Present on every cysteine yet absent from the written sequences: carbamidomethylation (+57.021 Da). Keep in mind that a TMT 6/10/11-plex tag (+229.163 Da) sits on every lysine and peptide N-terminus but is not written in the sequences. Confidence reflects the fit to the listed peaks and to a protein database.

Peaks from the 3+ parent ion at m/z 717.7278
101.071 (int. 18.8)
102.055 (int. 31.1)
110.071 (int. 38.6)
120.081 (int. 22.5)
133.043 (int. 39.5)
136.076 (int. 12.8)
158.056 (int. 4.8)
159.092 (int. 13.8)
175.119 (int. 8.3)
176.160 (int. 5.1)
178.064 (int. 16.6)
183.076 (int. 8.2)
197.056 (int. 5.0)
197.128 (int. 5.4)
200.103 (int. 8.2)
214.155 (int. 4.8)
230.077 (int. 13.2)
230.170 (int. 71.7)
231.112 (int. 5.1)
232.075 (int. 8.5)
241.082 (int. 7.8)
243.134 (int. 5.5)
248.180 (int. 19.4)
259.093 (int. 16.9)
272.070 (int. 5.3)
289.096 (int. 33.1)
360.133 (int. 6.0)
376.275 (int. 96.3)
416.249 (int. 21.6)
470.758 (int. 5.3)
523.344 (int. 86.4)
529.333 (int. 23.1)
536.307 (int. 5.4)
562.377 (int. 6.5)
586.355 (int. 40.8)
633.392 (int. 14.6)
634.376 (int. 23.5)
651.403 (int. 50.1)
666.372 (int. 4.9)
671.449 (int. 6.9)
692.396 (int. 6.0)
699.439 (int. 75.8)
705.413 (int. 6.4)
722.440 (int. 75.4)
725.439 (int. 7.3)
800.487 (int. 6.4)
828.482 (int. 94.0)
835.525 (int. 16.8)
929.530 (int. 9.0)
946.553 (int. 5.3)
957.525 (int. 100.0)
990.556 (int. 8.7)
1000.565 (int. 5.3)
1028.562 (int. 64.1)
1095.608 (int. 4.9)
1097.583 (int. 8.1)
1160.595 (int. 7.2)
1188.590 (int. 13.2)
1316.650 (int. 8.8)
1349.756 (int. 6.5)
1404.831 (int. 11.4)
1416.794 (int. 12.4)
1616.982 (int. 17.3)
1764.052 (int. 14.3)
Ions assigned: 101.071: imm(Q) | 102.055: imm(E) | 120.081: imm(F) | 133.043: imm(C(cam)) | 159.092: imm(W) | 200.103: internal-AQ | 230.170: intact tag | 232.075: internal-AC | 241.082: internal-EE-H2O | 243.134: internal-LE | 259.093: internal-EE | 289.096: internal-CQ | 360.133: internal-ACQ | 376.275: y1 | 416.249: b1 | 523.344: y2 | 529.333: b2 | 586.355: b3 | 633.392: y3-H2O | 634.376: y3-NH3 | 651.403: y3 | 671.449: a4 | 699.439: b4 | 705.413: y4-NH3 | 722.440: y4 | 800.487: a5 | 828.482: b5 | 835.525: y5 | 929.530: a6 | 946.553: y6-NH3 | 957.525: b6 | 1000.565: a7 | 1028.562: b7 | 1160.595: a8 | 1188.590: b8 | 1316.650: b9
Possible sequences:
1. WLGLEEACQLAQFK [99%]
Elemental formula: C93[13C]8H157N21[15N]2O26S
Calculated mass: 2150.1600 Da
Bonds covered: 13 of 13
Source protein: Bis(5'-nucleosyl)-tetraphosphatase [asymmetrical] (NUDT2, P50583)
Protein's organism: Homo sapiens
Order not fixed by the main ion series: none

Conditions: The sample was sourced from Homo sapiens. Experimental condition: material: esophageal biopsy; multiplexed: Barrett's esophagus, paired adjacent normal and non-Barrett's control biopsies. Digested with trypsin. The data come from Q Exactive HF-X. The peak lists were processed by MaxQuant, which moves fragments of known charge to their 1+ m/z.